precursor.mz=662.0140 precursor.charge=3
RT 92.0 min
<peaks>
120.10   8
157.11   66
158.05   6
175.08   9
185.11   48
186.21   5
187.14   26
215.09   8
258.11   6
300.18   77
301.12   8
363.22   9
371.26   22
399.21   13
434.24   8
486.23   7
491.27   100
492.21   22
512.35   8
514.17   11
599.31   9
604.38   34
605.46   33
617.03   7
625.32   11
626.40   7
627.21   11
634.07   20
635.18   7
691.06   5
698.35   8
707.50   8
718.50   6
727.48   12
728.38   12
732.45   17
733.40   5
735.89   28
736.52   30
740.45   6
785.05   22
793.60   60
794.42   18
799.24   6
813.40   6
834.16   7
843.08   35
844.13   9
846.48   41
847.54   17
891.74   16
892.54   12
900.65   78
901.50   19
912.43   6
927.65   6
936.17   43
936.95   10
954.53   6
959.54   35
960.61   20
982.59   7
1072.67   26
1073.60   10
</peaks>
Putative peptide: LADVDGFGHLLNQIGASTR (0.99)
Modified residues: none
Calculated monoisotopic mass: 1983.0174 Da
Error: +1.4 ppm
Matched intensity: 73%
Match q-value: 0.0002
Source protein: UDP-N-acetylglucosamine 1-carboxyvinyltransferase (murA, A0A7Y7QUU0)
Residues: 47-65
Peaks accounted for:
* 120.10 = imm(F)
* 157.11 = a2+ or y1-H2O+
* 175.08 = y1+
* 185.11 = b2+
* 258.11 = y2-H2O+
* 300.18 = b3+
* 363.22 = y3+
* 371.26 = a4+
* 399.21 = b4+
* 434.24 = y4+
* 486.23 = a5+
* 491.27 = y5+
* 492.21 = y5+ 13C
* 514.17 = b5+
* 604.38 = y6+
* 627.21 = b12++
* 634.07 = y12++
* 691.06 = b13++
* 707.50 = y13++
* 718.50 = b7+
* 732.45 = y7+
* 733.40 = y7+ 13C
* 735.89 = y14++
* 793.60 = y15++
* 834.16 = y16-H2O++
* 843.08 = y16++
* 846.48 = y8+
* 847.54 = y8+ 13C
* 900.65 = y17++
* 912.43 = b9+
* 936.17 = y18++
* 959.54 = y9+
* 960.61 = y9+ 13C
* 1072.67 = y10+
* 1073.60 = y10+ 13C

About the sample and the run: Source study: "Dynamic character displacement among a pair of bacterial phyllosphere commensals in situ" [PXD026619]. Species in the dataset: Rhizobium sp. Leaf68 and Sphingomonas sp. Leaf257. The protease used was trypsin. Instrument: Orbitrap Fusion; fragmentation: HCD. Fragment tolerance: 0.5 m/z.